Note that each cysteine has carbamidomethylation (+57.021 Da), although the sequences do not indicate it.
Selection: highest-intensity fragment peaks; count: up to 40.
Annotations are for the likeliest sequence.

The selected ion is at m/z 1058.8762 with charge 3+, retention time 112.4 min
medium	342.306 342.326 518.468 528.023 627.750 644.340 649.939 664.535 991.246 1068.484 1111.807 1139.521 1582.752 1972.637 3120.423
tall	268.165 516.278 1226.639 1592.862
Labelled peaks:
516.278 → y5
644.340 → y6 +Q
1226.639 → y12
1592.862 → y16
1068.484 → b10
1139.521 → b11 +A
1582.752 → b15
268.165 → int(PAV)
Candidate sequences:
* ISNAHTIGCNAVSWAPAVVPGSLIDQPSGQK, probability 0.60

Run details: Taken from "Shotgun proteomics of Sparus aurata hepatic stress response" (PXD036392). Material from Sparus aurata was analysed. Experimental condition: material: liver; trial: net handling; time: 45 days. The proteins had been digested by trypsin. Measured on Q Exactive.